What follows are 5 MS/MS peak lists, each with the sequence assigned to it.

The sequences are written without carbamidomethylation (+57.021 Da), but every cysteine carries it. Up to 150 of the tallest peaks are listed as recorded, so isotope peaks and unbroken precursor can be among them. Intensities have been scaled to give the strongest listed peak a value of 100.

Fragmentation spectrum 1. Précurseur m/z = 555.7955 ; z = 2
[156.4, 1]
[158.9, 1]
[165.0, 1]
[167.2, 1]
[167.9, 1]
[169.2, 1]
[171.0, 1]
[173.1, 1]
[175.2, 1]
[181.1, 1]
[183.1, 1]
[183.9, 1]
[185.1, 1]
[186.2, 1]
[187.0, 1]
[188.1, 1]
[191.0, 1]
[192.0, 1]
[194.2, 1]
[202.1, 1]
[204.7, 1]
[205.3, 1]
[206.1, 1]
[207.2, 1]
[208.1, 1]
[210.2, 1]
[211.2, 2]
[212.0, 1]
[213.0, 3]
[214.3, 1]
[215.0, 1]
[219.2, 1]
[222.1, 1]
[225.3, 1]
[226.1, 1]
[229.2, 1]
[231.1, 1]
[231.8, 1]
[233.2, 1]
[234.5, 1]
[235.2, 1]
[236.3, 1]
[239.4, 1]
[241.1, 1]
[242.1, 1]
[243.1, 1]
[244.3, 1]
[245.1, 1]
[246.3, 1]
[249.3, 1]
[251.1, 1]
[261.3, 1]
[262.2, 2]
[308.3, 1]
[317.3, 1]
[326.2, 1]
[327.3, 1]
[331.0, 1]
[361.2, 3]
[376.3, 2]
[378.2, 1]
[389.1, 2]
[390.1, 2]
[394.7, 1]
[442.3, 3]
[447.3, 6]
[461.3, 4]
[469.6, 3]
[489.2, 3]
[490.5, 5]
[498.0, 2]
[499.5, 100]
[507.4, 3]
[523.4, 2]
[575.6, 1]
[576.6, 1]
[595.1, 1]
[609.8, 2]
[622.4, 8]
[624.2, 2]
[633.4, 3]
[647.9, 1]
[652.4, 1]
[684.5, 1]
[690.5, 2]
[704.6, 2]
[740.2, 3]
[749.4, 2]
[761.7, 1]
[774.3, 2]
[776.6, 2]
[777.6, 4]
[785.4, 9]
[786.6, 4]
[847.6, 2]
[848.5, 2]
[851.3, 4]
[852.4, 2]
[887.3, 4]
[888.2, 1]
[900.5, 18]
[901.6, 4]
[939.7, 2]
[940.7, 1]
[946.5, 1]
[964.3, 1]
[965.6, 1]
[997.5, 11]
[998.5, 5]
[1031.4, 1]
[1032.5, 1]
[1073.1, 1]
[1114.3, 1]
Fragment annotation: 622.4 is y5 | 785.4 is y6 | 900.5 is y7 | 997.5 is y8 | 499.5 is y8 2+ | 211.2 is b2 | 489.2 is b4 | 851.3 is b7 | 461.3 is a4 | 852.4 is b7 iso1 | 901.6 is y7 iso1 | 998.5 is y8 iso1
Likeliest peptide: LPDYYQALK
Match confidence: confident
Other contenders: none

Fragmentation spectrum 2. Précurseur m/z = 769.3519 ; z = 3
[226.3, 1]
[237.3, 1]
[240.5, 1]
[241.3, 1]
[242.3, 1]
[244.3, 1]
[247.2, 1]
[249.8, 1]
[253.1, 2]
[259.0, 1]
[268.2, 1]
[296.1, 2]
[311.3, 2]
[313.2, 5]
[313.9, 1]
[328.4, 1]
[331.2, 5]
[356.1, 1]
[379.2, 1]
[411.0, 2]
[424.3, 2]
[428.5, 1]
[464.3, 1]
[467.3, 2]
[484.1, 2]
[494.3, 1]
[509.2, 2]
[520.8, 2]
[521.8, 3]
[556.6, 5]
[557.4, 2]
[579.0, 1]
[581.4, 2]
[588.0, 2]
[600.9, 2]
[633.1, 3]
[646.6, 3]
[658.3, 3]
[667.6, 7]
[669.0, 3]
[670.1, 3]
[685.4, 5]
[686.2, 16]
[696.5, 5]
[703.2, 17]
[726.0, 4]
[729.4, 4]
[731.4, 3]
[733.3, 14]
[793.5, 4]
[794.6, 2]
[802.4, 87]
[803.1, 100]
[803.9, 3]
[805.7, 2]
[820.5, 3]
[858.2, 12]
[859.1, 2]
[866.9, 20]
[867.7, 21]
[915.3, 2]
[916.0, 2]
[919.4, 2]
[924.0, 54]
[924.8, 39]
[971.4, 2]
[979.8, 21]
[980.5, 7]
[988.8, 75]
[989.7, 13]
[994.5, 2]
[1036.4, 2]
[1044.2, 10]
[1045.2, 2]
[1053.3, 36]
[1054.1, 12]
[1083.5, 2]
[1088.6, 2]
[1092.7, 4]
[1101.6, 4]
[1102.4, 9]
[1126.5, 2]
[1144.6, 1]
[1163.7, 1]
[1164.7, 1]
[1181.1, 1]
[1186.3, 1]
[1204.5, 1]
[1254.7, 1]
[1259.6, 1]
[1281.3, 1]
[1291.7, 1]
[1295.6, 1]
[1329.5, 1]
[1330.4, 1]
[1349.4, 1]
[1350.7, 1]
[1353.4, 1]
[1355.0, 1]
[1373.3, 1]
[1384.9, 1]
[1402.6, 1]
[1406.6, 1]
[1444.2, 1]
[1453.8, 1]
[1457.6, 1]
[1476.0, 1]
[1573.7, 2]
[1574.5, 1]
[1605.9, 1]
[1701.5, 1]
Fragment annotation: 733.3 is y6 | 820.5 is y7 | 646.6 is y12 2+ | 802.4 is y15 2+ | 866.9 is y16 2+ | 924.0 is y17 2+ | 988.8 is y18 2+ | 1053.3 is y19 2+ | 331.2 is b3 | 703.2 is b6 | 1573.7 is b15 | 793.5 is y15-H2O 2+ | 858.2 is y16-H2O 2+ | 1044.2 is y19-H2O 2+ | 313.2 is b3-H2O | 686.2 is b6-NH3 | 1126.5 is b10-H2O | 979.8 is y18-H2O 2+ or y18-NH3 2+
Likeliest peptide: NSEENEPSQETAAVSNTDQKK
Match confidence: confident
Other contenders: none

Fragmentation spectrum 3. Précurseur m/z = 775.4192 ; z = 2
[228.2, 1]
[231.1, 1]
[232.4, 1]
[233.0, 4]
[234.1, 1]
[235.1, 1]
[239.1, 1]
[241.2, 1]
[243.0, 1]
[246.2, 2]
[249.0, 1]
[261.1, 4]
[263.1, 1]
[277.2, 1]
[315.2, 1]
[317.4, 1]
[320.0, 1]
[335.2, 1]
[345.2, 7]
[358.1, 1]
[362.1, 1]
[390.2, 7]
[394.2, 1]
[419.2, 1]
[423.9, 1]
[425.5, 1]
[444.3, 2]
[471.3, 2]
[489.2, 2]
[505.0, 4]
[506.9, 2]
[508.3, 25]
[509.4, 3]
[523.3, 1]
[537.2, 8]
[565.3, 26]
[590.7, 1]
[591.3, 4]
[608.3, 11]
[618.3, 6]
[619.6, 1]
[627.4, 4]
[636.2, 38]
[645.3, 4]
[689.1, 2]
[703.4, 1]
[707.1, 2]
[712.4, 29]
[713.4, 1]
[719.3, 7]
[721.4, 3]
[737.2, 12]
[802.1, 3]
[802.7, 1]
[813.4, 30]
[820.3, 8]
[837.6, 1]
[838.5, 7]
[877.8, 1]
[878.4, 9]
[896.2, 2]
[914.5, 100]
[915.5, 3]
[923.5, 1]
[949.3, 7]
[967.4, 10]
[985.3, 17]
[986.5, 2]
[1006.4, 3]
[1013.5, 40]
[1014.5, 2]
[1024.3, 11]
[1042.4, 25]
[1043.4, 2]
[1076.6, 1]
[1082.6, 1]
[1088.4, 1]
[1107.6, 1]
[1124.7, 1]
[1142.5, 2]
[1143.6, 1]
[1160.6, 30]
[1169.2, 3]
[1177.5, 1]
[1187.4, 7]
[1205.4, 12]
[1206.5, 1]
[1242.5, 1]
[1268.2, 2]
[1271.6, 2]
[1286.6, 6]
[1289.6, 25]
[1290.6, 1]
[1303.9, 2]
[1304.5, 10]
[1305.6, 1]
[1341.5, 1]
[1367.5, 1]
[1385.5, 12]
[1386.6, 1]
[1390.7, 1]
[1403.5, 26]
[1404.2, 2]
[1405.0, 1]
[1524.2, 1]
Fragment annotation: 345.2 is y3 | 508.3 is y4 | 565.3 is y5 | 712.4 is y6 | 813.4 is y7 | 914.5 is y8 | 1013.5 is y9 | 1160.6 is y10 | 1289.6 is y11 | 645.3 is y11 2+ | 261.1 is b2 | 390.2 is b3 | 537.2 is b4 | 636.2 is b5 | 737.2 is b6 | 838.5 is b7 | 985.3 is b8 | 1042.4 is b9 | 1205.4 is b10 | 1304.5 is b11 | 1403.5 is b12 | 1271.6 is y11-H2O | 618.3 is b5-H2O | 719.3 is b6-H2O | 820.3 is b7-H2O | 967.4 is b8-H2O | 1187.4 is b10-H2O | 1286.6 is b11-H2O | 233.0 is a2 | 608.3 is a5 | 509.4 is y4 iso1 | 713.4 is y6 iso1 | 915.5 is y8 iso1 | 1043.4 is b9 iso1 | 1206.5 is b10 iso1 | 1290.6 is y11 iso1 | 1305.6 is b11 iso1
Likeliest peptide: FLEFVTTFGYVVK
Match confidence: confident
Other contenders: none

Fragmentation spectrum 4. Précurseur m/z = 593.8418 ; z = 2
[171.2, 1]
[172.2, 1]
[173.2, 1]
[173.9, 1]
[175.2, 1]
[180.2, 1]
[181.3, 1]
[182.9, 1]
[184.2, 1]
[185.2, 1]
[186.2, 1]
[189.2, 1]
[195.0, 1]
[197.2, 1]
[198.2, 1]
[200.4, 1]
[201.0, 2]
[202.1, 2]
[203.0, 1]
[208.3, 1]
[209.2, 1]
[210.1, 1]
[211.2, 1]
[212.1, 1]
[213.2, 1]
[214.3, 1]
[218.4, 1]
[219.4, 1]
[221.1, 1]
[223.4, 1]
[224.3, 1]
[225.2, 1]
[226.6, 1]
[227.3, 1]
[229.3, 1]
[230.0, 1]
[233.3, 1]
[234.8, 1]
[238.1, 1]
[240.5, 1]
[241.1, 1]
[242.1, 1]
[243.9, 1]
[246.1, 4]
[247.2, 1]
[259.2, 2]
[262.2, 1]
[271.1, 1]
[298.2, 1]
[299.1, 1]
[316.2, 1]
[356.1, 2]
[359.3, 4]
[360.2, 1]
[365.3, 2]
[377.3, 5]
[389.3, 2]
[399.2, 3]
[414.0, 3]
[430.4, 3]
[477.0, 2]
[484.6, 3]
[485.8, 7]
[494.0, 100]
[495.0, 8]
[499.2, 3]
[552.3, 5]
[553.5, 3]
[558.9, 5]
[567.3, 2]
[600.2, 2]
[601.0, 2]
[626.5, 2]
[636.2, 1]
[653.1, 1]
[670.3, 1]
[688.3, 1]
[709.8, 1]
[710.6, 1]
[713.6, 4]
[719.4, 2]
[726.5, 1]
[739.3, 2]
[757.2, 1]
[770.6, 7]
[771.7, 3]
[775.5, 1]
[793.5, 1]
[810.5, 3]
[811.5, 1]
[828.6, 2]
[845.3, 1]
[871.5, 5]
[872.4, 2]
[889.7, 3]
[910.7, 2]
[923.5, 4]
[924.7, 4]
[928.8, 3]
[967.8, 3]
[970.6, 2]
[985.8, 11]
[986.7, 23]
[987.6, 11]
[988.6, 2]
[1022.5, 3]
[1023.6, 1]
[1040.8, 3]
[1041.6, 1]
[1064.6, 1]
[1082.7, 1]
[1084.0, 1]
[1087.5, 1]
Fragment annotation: 359.3 is y3 | 430.4 is y4 | 713.6 is y7 | 770.6 is y8 | 871.5 is y9 | 928.8 is y10 | 985.8 is y11 | 202.1 is b2 | 910.7 is y10-H2O | 399.2 is b5-H2O | 810.5 is b10-H2O | 923.5 is b11-H2O | 360.2 is y3 iso1 | 771.7 is y8 iso1 | 872.4 is y9 iso1
Likeliest peptide: NSGGTGLGLAIVK
Match confidence: confident
Other contenders: none

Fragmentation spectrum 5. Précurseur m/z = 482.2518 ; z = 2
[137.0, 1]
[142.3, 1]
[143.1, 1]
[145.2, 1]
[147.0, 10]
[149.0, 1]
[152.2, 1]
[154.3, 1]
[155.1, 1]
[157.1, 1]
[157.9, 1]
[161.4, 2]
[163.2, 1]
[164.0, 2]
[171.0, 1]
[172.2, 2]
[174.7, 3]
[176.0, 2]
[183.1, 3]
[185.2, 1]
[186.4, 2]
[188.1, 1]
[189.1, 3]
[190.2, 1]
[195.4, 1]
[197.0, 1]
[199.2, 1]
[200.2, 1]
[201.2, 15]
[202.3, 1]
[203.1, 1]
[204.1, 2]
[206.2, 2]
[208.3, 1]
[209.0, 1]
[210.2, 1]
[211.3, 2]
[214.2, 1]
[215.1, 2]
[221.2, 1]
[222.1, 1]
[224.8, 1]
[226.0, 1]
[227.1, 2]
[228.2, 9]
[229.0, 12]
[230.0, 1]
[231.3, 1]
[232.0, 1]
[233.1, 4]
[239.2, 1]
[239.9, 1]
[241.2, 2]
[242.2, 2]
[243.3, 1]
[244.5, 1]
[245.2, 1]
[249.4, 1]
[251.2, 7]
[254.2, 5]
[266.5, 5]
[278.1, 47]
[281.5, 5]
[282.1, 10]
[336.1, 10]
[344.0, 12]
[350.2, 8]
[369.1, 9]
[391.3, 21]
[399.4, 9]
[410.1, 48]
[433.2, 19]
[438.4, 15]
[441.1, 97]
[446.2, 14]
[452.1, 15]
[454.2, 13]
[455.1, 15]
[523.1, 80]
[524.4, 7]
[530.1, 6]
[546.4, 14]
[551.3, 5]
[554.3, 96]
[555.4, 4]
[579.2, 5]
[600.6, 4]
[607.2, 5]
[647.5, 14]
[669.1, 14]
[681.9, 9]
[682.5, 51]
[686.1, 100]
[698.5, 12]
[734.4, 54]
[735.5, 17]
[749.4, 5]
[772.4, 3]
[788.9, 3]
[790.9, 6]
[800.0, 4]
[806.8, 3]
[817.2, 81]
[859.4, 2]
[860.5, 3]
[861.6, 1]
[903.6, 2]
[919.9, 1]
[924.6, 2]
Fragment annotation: 147.0 is y1 | 278.1 is y2 | 441.1 is y3 | 554.3 is y4 | 682.5 is y5 | 391.3 is y6 2+ | 183.1 is b2 | 282.1 is b3 | 410.1 is b4 | 523.1 is b5 | 686.1 is b6 | 817.2 is b7 | 254.2 is a3 | 555.4 is y4 iso1
Likeliest peptide: [-17.0265]-QAVQLYMK
Match confidence: confident
Other contenders: none

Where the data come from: Taxon: Bacillus subtilis subsp. subtilis str. 168. The study looks for new ribosome rescue factors in Bacillus subtilis and identifies YlmH as a ribosome-associated quality control factor. Proteomics of anti-FLAG pull-downs (YlmH-FLAG, other tagged proteins and an untagged control) confirmed that YlmH co-purifies with 50S ribosomal subunit proteins. The sample was digested using trypsin. The mass spectrometer used for acquisition was Q Exactive Plus. MS2 resolution: low (0.5 m/z tolerance).